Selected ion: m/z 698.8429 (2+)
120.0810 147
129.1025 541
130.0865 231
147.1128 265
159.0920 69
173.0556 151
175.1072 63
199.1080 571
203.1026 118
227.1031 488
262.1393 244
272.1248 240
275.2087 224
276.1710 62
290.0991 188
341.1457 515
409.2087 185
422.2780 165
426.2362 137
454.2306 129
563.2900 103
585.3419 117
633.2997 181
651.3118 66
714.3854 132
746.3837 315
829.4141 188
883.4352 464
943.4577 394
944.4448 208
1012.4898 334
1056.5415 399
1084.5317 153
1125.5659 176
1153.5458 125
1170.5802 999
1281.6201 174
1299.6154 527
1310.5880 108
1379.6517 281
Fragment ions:
- 147.1128: y1
- 275.2087: y2
- 422.2780: y3
- 585.3419: y4
- 714.3854: y5
- 829.4141: y6
- 943.4577: y7
- 1056.5415: y8
- 1170.5802: y9
- 1299.6154: y10
- 227.1031: b2
- 341.1457: b3
- 454.2306: b4
- 129.1025: y1-H2O
- 130.0865: y1-NH3
- 1153.5458: y9-NH3
- 1281.6201: y10-H2O
- 199.1080: a2
- 426.2362: a4
- 276.1710: int FK
- 120.0810: imm(F)
Putative peptide: PENLNDEYFKK [0.99]
Calculated mass: 1395.6670 Da; Matched intensity: 64%; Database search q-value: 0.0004; Organism: Trichoplusia ni; Neutral mass: 1395.671 Da; Residues whose order the peaks leave open: none

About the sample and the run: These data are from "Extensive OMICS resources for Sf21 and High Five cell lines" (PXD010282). Species in the dataset: Spodoptera frugiperda and Trichoplusia ni. Experimental condition: strain: High Five; material: cells; extract: tryptic peptides, high pH reversed-phase prefractionated; method: MaxQuant Andromeda peak list, HCD FTMS. Peptides were produced with trypsin as the protease. Where isotope peaks gave a fragment's charge, it was converted to its singly charged m/z.